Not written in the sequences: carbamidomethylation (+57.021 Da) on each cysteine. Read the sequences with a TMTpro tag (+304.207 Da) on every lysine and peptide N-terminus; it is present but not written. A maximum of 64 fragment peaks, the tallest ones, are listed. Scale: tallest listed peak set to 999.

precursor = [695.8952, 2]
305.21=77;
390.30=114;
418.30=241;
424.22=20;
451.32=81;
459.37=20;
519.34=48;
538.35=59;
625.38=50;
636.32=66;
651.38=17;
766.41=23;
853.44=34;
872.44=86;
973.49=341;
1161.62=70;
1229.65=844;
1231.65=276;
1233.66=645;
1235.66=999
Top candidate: ITCSSSK 0.50; LTCSSSK 0.50
The sequence fits with Ile and with Leu.
Precursor neutral mass: 1389.776 Da
Fragment matches (first sequence):
451.32	y1
538.35	y2
625.38	y3
872.44	y5
973.49	y6
418.30	b1
519.34	b2
766.41	b4
853.44	b5
390.30	a1
651.38	a3

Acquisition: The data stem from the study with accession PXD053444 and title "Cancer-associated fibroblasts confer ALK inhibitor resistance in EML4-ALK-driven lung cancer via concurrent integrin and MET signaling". This one is from Homo sapiens. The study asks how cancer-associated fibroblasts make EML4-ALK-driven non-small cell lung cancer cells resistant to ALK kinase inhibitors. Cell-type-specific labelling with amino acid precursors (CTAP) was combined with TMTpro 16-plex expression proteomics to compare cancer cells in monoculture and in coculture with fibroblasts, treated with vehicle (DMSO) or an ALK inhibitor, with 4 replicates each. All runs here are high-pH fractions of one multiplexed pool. Experimental condition: run type: fraction series; extract: whole proteome (no phospho-enrichment); tmt channels: vehicle (DMSO) or ALK inhibitor (AL1), monoculture or coculture with fibroblasts, 4 replicates each; fraction: 19. The protease here was trypsin. The instrument used was Q Exactive.